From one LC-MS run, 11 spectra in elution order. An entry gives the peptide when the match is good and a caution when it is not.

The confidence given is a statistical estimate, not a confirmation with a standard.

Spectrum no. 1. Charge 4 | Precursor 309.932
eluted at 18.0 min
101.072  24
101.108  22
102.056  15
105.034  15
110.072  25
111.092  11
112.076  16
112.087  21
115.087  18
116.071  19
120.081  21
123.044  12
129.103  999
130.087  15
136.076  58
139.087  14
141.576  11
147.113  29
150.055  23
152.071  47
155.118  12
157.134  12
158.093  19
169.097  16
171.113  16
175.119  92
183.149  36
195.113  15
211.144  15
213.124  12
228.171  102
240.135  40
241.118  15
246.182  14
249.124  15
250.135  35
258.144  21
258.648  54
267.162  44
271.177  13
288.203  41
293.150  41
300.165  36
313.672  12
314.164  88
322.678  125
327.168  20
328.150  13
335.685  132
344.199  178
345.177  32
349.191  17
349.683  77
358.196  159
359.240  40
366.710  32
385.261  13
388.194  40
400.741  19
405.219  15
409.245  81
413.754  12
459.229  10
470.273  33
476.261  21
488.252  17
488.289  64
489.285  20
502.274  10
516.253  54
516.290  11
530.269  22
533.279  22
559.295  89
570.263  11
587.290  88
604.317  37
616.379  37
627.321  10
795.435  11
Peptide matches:
- KGSSRQAIVKY [fairly confident]
Modified residues: none
Share of listed intensity explained: 24%
Precursor neutral mass: 1235.699 Da
Termini: one end was not made by the enzyme
Fragment matches:
ion	m/z
imm(Q)	101.072
a1	101.108
imm(R-NH3)	112.087
imm(Y)	136.076
b2-NH3	169.097
b5-NH3^2	250.135
b5^2	258.648
y2-NH3	293.150
b6-H2O^2	313.672
b6-NH3^2	314.164
b6^2	322.678
b7-H2O^2	349.191
b7-NH3^2	349.683
b7^2	358.196
GSSR internal	388.194
y3	409.245
SSRQ internal	459.229
b5	516.290
b6-NH3	627.321

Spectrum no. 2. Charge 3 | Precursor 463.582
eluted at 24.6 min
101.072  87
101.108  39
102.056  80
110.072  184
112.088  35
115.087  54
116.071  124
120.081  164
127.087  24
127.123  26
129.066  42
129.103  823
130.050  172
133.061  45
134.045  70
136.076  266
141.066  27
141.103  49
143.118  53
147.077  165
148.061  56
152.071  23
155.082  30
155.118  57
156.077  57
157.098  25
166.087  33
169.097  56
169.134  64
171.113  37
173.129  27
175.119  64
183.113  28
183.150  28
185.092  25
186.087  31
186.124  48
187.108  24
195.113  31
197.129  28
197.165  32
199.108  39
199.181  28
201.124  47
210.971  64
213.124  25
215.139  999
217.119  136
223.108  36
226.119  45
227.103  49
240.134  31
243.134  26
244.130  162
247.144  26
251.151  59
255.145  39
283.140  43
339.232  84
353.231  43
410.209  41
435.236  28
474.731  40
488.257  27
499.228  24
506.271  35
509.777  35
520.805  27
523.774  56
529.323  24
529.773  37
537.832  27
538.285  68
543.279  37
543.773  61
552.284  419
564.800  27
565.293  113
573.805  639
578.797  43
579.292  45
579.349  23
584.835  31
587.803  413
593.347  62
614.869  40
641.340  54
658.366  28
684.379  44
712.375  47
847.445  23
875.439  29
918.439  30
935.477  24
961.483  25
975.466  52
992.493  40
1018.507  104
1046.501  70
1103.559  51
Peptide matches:
- KGNYAERVGAGAPV [fairly confident]
Modified residues: none
Share of listed intensity explained: 34%
Precursor neutral mass: 1387.724 Da
Termini: one end was not made by the enzyme
Fragment matches:
ion	m/z
a1	101.108
imm(E)	102.056
imm(R-NH3)	112.088
imm(Y)	136.076
b2-NH3	169.097
GAG internal	186.087
b2	186.124
y2-H2O	197.129
y2	215.139
GAP internal	226.119
b3-NH3	283.140
b7^2	410.209
b9^2	488.257
b10^2	523.774
b11-H2O^2	543.279
b11-NH3^2	543.773
b11^2	552.284
b12-H2O^2	578.797
b12-NH3^2	579.292
b12^2	587.803
b11	1103.559

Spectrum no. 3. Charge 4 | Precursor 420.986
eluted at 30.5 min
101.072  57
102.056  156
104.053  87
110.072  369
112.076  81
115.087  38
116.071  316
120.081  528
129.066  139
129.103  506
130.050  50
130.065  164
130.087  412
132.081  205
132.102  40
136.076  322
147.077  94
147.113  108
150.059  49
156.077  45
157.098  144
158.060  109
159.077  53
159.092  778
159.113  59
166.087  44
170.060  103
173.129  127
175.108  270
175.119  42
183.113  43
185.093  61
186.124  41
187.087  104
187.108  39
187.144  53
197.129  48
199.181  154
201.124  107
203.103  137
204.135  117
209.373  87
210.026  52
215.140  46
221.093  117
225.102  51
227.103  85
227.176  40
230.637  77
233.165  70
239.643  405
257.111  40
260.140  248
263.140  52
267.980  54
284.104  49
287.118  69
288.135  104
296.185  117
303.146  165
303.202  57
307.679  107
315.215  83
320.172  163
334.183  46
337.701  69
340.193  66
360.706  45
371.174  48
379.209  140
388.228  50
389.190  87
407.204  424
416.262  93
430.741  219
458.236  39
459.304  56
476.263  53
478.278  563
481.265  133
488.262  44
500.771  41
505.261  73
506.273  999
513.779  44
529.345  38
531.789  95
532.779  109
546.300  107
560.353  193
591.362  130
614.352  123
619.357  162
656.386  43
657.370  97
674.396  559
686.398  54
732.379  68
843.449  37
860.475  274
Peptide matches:
- YRSVITTWNTRVGK [confident]
Modified residues: none
Share of listed intensity explained: 58%
Precursor neutral mass: 1679.915 Da
Termini: one end was not made by the enzyme
Fragment matches:
ion	m/z
y1-H2O	129.103
y1-NH3	130.087
imm(Y)	136.076
y1	147.113
VG internal	157.098
imm(W)	159.092
TT-CO internal	175.108
TT-H2O internal	185.093
y2-H2O	186.124
y2-NH3	187.108
IT-CO internal	187.144
IT-H2O internal	197.129
TT internal	203.103
y2	204.135
IT internal	215.140
TW-CO internal	260.140
TW internal	288.135
b2-NH3	303.146
y3	303.202
b2	320.172
y6^2	337.701
b6^2	360.706
a3	379.209
b3-H2O	389.190
b3	407.204
y7^2	430.741
y4	459.304
a4	478.278
y8^2	481.265
b4-H2O	488.262
b4	506.273
y9^2	531.789
y5	560.353
a5	591.362
b5	619.357
y6-H2O	656.386
y6-NH3	657.370
y6	674.396
y7-NH3	843.449
y7	860.475

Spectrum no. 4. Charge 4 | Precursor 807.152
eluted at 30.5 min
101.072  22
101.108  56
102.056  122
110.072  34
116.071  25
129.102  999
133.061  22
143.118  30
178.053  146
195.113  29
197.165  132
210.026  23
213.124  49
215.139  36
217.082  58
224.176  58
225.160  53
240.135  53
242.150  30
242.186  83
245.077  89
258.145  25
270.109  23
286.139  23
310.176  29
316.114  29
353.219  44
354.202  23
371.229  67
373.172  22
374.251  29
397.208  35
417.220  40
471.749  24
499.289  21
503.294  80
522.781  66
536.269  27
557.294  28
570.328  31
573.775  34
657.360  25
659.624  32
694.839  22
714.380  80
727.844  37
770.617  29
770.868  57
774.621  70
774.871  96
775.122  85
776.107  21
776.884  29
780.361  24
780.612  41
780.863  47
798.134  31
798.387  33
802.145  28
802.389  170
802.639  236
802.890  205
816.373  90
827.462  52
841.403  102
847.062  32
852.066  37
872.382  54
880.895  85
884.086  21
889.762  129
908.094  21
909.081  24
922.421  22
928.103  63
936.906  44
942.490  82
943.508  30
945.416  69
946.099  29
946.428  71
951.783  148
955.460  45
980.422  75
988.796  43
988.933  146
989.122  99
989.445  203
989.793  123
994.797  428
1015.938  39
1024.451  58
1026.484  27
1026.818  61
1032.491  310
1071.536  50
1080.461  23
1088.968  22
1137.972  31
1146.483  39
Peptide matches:
- KLEADINAMRGDLDEQHNEARNAEERAK with an M+2 precursor [fairly confident]
Modified residues: none
Share of listed intensity explained: 57%
Precursor neutral mass: 3224.579 Da (M+2 peak)
Fragment matches:
ion	m/z
imm(Q)	101.072
a1	101.108
imm(E)	102.056
imm(H)	110.072
y1-H2O	129.102
b4-NH3^2	213.124
b2-H2O	224.176
b2-NH3	225.160
b2	242.186
GDL internal	286.139
EAD internal	316.114
b3-H2O	353.219
b3-NH3	354.202
b3	371.229
y3	374.251
y4	503.294
y9^2	522.781
b5	557.294
y27^4	774.621
y27^4 iso1	774.871
y27^4 iso2	775.122
y13^2	776.884
precursor-H2O^4	802.145
precursor-NH3^4	802.389
precursor-NH3^4 iso1	802.639
precursor-NH3^4 iso2	802.890
y14^2	841.403
y22^3	852.066
y23^3	889.762
y24^3	928.103
y25^3	951.783
y16^2	955.460
y26^3	994.797
b27^3	1026.484
b27^3 iso1	1026.818
y27^3	1032.491

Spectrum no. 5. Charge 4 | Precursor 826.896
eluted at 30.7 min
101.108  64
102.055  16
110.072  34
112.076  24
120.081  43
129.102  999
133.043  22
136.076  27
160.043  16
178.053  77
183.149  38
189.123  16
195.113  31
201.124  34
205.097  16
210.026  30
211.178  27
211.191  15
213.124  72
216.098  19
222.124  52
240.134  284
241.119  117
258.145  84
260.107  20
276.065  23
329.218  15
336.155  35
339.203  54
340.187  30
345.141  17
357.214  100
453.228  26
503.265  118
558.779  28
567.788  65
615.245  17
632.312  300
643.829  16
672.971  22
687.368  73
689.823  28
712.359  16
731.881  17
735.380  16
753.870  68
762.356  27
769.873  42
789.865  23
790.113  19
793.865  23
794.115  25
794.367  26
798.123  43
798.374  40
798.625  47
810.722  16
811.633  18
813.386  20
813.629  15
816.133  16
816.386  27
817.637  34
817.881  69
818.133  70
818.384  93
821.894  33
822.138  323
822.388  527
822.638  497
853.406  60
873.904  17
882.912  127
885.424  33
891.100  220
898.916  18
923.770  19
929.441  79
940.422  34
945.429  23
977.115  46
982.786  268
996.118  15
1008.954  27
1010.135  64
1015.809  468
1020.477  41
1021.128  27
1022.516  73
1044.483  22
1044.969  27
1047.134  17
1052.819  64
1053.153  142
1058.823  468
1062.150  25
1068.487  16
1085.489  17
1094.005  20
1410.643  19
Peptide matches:
- KEVC[Carbamidomethyl]DLQSRVAHDEEKDEENRRENFGL with an M+2 precursor [confident]
Modified residues: carbamidomethylation on C4
Share of listed intensity explained: 65%
Precursor neutral mass: 3303.555 Da (M+2 peak)
Fragment matches:
ion	m/z
a1	101.108
imm(E)	102.055
imm(H)	110.072
imm(F)	120.081
imm(C(cam))	133.043
y2	189.123
FG internal	205.097
QS internal	216.098
b2-H2O	240.134
b2-NH3	241.119
b2	258.145
VC[Carbamidomethyl] internal	260.107
C[Carbamidomethyl]D internal	276.065
a3	329.218
b3-H2O	339.203
b3-NH3	340.187
b3	357.214
y8^2	503.265
b9^2	558.779
y9^2	567.788
b5-NH3	615.245
y10^2	632.312
b11^2	643.829
y16^3	672.971
y11^2	689.823
b12^2	712.359
y6	735.380
y12^2	753.870
b13^2	769.873
y26^4	794.367
y20^3	810.722
y13^2	818.384
precursor-H2O^4	821.894
precursor-NH3^4	822.138
precursor-NH3^4 iso1	822.388
precursor-NH3^4 iso2	822.638
y21^3	853.406
y14-H2O^2	873.904
y14^2	882.912
y22^3	891.100
b15^2	898.916
y23^3	929.441
y15^2	940.422
y24^3	982.786
y16^2	1008.954
y25^3	1015.809
b17^2	1020.477
y17^2	1044.483
y26^3	1058.823
y18-NH3^2	1085.489
y18^2	1094.005

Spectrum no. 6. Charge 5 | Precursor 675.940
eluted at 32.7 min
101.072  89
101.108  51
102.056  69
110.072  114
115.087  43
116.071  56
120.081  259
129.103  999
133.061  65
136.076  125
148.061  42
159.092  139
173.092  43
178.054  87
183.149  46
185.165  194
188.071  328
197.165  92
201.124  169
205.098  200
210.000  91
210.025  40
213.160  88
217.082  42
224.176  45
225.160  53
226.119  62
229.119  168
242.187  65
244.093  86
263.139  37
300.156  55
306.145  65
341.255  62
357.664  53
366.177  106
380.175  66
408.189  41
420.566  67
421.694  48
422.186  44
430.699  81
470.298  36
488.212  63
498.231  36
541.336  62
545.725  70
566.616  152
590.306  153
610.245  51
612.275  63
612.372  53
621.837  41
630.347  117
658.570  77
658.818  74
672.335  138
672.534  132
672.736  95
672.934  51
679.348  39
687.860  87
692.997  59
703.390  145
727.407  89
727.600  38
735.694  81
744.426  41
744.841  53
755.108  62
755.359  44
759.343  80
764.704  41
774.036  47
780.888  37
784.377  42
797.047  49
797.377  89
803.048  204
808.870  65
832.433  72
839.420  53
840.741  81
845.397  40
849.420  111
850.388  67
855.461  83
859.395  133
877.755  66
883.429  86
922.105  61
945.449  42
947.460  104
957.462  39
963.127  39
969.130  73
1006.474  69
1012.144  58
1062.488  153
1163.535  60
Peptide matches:
- KLVEAADQLSDKYTDHADDLRRTRDQLSD with an M+1 precursor [confident]
Modified residues: none
Share of listed intensity explained: 33%
Precursor neutral mass: 3374.664 Da (M+1 peak)
Fragment matches:
ion	m/z
imm(Q)	101.072
a1	101.108
imm(E)	102.056
imm(H)	110.072
imm(Y)	136.076
b2-H2O	224.176
b2-NH3	225.160
b2	242.187
VEA internal	300.156
b3	341.255
y10^3	420.566
b4	470.298
b5	541.336
y14^3	566.616
b6	612.372
y10-NH3^2	621.837
y10^2	630.347
precursor-NH3^5	672.335
precursor-NH3^5 iso1	672.534
precursor-NH3^5 iso2	672.736
precursor-NH3^5 iso3	672.934
y11-NH3^2	679.348
y11^2	687.860
y17^3	692.997
b7	727.407
y18^3	735.694
y19^3	774.036
y13^2	780.888
y20^3	803.048
b15^2	839.420
y21^3	840.741
y14^2	849.420
b8	855.461
y22^3	883.429
y24^3	945.449
y16^2	957.462
y25^3	969.130
y26^3	1012.144

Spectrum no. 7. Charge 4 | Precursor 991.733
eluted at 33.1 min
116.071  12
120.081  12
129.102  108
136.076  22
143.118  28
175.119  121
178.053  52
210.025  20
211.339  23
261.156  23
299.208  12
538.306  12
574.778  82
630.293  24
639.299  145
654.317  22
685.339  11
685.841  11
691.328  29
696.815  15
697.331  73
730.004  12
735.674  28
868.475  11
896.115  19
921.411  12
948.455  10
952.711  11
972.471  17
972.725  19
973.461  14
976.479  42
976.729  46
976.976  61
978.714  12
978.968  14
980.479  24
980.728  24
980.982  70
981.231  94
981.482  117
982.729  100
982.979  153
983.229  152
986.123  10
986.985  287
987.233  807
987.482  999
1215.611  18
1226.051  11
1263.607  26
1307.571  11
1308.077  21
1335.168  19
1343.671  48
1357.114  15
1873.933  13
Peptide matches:
- KYQQQLREIQSQVEDEQRQRDEAREQAMSAER with an M+1 precursor [leaning]
- KYQQQLREIQSQVEDEQ[Deamidated]RQRDEAREQAMSAER [doubtful]
- KYQQQLREIQSQVEDEQRQ[Deamidated]RDEAREQAMSAER [doubtful]
The extra dalton could be deamidation or an isotope peak.
Precursor neutral mass: 3962.903 Da (M+1 peak)
Fragment matches for the leading candidate:
ion	m/z
imm(Y)	136.076
y1	175.119
y10^2	574.778
y11-H2O^2	630.293
y11^2	639.299
y16^3	654.317
y12^2	696.815
y17^3	697.331
y18^3	735.674
b21^3	896.115
y8	921.411
y16^2	980.982
y16^2 iso1	981.482
precursor-H2O^4	986.985
precursor-NH3^4	987.233
precursor-NH3^4 iso1	987.482
b31^3	1263.607
b21-NH3^2	1335.168
b21^2	1343.671
b15	1873.933

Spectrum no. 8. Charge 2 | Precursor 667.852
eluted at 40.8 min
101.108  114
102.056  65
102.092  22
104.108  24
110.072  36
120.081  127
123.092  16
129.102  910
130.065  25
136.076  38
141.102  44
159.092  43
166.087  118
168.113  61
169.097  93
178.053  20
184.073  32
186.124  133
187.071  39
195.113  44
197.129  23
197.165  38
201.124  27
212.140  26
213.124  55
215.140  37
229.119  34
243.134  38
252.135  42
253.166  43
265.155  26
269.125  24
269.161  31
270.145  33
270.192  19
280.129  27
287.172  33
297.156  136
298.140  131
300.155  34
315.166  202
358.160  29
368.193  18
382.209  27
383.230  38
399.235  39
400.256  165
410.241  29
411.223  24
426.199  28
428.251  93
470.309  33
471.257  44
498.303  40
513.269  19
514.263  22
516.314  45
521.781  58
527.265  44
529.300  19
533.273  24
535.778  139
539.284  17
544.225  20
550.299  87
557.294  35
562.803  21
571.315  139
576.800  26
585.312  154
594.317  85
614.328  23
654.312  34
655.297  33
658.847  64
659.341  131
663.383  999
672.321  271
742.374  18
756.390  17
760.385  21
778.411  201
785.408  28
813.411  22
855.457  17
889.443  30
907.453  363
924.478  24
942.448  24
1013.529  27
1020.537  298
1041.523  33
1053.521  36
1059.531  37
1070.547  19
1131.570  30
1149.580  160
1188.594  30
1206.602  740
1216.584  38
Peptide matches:
- KGEIEDIREVF [confident]
Modified residues: none
Share of listed intensity explained: 72%
Precursor neutral mass: 1333.689 Da
Termini: one end was not made by the enzyme
Fragment matches:
ion	m/z
a1	101.108
imm(E)	102.056
imm(F)	120.081
y1	166.087
b2-H2O	168.113
b2-NH3	169.097
b2	186.124
GE internal	187.071
DI-CO internal	201.124
EI-CO internal	215.140
DI internal	229.119
EI internal	243.134
y2	265.155
b5-H2O^2	270.145
IR internal	270.192
a3	287.172
b3-H2O	297.156
b3-NH3	298.140
GEI internal	300.155
b3	315.166
IED internal	358.160
IRE internal	399.235
a4	400.256
b4-H2O	410.241
b4-NH3	411.223
b4	428.251
b8^2	471.257
IREV internal	498.303
EDIR internal	514.263
b9-NH3^2	527.265
a5	529.300
y4-NH3	533.273
b9^2	535.778
b5-H2O	539.284
y4	550.299
b5	557.294
b10-NH3^2	576.800
b10^2	585.312
b6-H2O	654.312
b6-NH3	655.297
precursor-H2O^2	658.847
precursor-NH3^2	659.341
y5	663.383
b6	672.321
y6	778.411
b7	785.408
y7-H2O	889.443
y7	907.453
b8-NH3	924.478
y8	1020.537
b9-NH3	1053.521
b9	1070.547
y9-H2O	1131.570
y9	1149.580
y10-H2O	1188.594
y10	1206.602

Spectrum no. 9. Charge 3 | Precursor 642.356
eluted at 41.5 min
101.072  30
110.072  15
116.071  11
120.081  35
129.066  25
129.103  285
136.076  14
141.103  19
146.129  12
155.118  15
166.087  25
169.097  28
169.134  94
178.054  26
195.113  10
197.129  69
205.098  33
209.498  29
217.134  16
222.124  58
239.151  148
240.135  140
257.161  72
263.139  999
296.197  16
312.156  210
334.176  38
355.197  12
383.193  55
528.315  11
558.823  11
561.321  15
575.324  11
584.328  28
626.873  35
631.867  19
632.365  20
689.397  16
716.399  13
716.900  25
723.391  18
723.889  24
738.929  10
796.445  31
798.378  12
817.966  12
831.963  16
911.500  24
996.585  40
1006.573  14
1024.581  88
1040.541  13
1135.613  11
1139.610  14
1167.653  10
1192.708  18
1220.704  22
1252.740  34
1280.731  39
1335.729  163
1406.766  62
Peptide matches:
- KQPVVIRDSGSLPVDAPF [fairly confident]
Modified residues: none
Share of listed intensity explained: 65%
Precursor neutral mass: 1924.046 Da
Termini: one end was not made by the enzyme
Fragment matches:
ion	m/z
imm(Q)	101.072
imm(F)	120.081
y1	166.087
b3-NH3^2	169.097
PV-CO internal	169.134
PV internal	197.129
b2-H2O	239.151
b2-NH3	240.135
b2	257.161
y2	263.139
PVV internal	296.197
PVD internal	312.156
y3	334.176
GSLP internal	355.197
PVDA internal	383.193
b11-H2O^2	575.324
b11^2	584.328
b12-H2O^2	631.867
b12-H2O^2 iso1	632.365
b13^2	689.397
b14^2	738.929
b15^2	796.445
b16^2	831.963
b9-NH3	1006.573
b11	1167.653
a12	1252.740
b12	1280.731

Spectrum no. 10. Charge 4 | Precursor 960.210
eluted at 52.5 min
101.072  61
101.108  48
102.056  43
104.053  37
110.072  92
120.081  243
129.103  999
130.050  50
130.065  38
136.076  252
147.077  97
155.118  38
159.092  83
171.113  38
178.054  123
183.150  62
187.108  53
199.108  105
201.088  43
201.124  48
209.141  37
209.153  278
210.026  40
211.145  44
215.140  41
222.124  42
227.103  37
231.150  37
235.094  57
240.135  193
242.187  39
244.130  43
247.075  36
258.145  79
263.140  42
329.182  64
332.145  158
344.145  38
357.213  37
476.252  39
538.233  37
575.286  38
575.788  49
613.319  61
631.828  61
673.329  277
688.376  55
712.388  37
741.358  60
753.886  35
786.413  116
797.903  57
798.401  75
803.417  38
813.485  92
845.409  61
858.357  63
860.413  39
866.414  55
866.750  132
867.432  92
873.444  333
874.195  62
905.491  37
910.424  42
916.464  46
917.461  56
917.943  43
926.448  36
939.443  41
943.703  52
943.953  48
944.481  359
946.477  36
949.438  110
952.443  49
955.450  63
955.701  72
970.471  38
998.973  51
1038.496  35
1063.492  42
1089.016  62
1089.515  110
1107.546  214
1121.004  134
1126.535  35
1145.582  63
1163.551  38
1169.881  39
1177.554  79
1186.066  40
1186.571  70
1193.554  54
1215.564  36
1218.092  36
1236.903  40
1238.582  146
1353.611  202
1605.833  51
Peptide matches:
- KEAFTM[Oxidation]IDQNRDGFIDVEDLKDMYASLGRQPTD with an M+3 precursor [confident]
Modified residues: oxidation on M6
Share of listed intensity explained: 49%
Precursor neutral mass: 3836.811 Da (M+3 peak)
Fragment matches:
ion	m/z
imm(Q)	101.072
a1	101.108
imm(E)	102.056
imm(M)	104.053
imm(F)	120.081
imm(Y)	136.076
LG internal	171.113
PT internal	199.108
EA internal	201.088
SL internal	201.124
y2	235.094
b2-H2O	240.135
LK internal	242.187
KD internal	244.130
DM internal	247.075
b2	258.145
b3	329.182
y3	332.145
DVE internal	344.145
DLK internal	357.213
b4	476.252
KDMY internal	538.233
y6	673.329
y13^2	741.358
y7	786.413
y14^2	797.903
y14^2 iso1	798.401
b22^3	866.414
b22^3 iso1	866.750
y8	873.444
y9	944.481
b16^2	949.438
b8	952.443
b17^2	998.973
b18^2	1063.492
y10	1107.546
b19^2	1121.004
b20^2	1177.554
y11	1238.582
y12	1353.611

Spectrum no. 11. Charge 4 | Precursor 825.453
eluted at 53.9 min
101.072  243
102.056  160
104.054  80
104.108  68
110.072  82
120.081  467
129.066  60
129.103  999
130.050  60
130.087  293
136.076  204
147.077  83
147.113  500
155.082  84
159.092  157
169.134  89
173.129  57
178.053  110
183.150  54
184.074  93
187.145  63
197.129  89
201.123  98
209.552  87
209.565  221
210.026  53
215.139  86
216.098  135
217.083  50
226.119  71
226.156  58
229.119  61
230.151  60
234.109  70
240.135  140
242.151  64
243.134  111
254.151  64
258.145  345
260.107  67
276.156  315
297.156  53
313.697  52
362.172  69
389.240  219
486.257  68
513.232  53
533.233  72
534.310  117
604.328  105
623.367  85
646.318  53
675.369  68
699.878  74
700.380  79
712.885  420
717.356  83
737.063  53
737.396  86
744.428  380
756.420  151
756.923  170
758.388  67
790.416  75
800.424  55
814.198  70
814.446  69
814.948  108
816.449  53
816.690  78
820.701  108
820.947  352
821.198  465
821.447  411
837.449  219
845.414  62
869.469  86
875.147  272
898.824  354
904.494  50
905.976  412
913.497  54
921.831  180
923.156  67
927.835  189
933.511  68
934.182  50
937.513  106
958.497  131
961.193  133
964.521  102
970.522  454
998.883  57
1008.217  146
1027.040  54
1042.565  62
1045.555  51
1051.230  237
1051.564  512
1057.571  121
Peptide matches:
- KARNRLQAELEDATVDLERSTLLASQLEK with an M+1 precursor [fairly confident]
Modified residues: none
Share of listed intensity explained: 59%
Precursor neutral mass: 3297.783 Da (M+1 peak)
Fragment matches:
ion	m/z
imm(Q)	101.072
imm(E)	102.056
y1-H2O	129.103
y1-NH3	130.087
y1	147.113
y2-H2O	258.145
y2	276.156
b5^2	313.697
y3	389.240
b9^2	534.310
y5	604.328
y11^2	623.367
y6	675.369
b12^2	712.885
b19^3	737.063
b19^3 iso1	737.396
y13^2	744.428
b14-NH3^2	790.416
precursor-H2O^4	820.701
precursor-NH3^4	820.947
precursor-NH3^4 iso1	821.198
precursor-NH3^4 iso2	821.447
b22^3	837.449
b23^3	875.147
b24^3	898.824
b16^2	905.976
b25^3	927.835
y17^2	937.513
b26^3	970.522
b27^3	1008.217
b18^2	1027.040
b28^3	1051.230
b28^3 iso1	1051.564

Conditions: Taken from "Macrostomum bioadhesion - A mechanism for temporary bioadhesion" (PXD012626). Species of origin: Macrostomum lignano. The study identifies the proteins behind temporary adhesion in the flatworm Macrostomum lignano. Adhesive footprints from intact and tail-amputated worms, deglycosylated tail tissue, and lectin PNA pull-downs with blocked-lectin controls were analysed by LC-MS/MS after digestion with different proteases. Sample details: strain: DV1; material: tail tissue; extract: deglycosylated. Protease: Lys-N. The spectra come from Q Exactive, and fragmentation was by HCD.